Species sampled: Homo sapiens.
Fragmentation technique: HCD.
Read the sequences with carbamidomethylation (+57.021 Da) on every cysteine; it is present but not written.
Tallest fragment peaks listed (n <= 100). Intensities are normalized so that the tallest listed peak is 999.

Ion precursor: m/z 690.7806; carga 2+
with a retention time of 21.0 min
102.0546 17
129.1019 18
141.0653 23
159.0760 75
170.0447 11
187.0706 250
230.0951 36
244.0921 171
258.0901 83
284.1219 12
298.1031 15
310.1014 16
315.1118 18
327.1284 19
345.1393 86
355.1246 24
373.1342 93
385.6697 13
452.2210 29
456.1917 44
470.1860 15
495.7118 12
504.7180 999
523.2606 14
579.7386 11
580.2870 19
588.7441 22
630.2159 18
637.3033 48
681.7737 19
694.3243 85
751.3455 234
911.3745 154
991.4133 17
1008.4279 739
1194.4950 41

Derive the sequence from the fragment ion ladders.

The neutral mass of the precursor (m/z 690.7806, 2+) is 1379.547 Da.

y series, reading in from the C-terminus, initial value water plus a proton (19.018):
y ion 452.2210: +433.2032 = a gap of unknown composition
y ion 523.2606: +71.0396 = A
y ion 580.2870: +57.0264 = G
y ion 637.3033: +57.0163 = G
y ion 694.3243: +57.0210 = G
y ion 751.3455: +57.0212 = G
y ion 911.3745: +160.0290 = C(+57.02)
y ion 1008.4279: +97.0534 = P
y ion 1194.4950: +186.0671 = a gap that fits W, or A + D, or E + G (order open)
Whole peptide (MH+) minus the last y ion: 186.06 = a gap that fits A + D, or E + G (order open)

In the b series, reading runs from the N-terminus and begins at a proton (1.007):
b ion 187.0706: +186.0633 = a gap that fits W, or A + D, or E + G (order open)
b ion 244.0921: +57.0215 = G
b ion 373.1342: +129.0421 = E
b ion 470.1860: +97.0518 = P
b ion 630.2159: +160.0299 = C(+57.02)

Combined: [186.0633]GEPCGGGGA[433.2032]. These steps give only the mass of each gap.

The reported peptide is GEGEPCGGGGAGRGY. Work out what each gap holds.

The gap of 186.0633 is GE, calculated 186.064.
The gap of 433.2032 is GRGY, calculated 433.207.
Its calculated mass is 1379.552 Da, and the precursor gives 1379.547.

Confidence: 0.99
Peak identities:
y4: 452.2210
y5: 523.2606
y6: 580.2870
y7: 637.3033
y8: 694.3243
y9: 751.3455
y10: 911.3745
y10^2: 456.1917
y11: 1008.4279
y11^2: 504.7180
y13: 1194.4950
b2: 187.0706
b3: 244.0921
b4: 373.1342
b5: 470.1860
b6: 630.2159
y13-18^2: 588.7441
b4-18: 355.1246
a2: 159.0760
a4: 345.1393
parent-18^2: 681.7737
internal PC-28: 230.0951
internal PC: 258.0901
internal GEP: 284.1219
internal PCG: 315.1118
Imm-E: 102.0546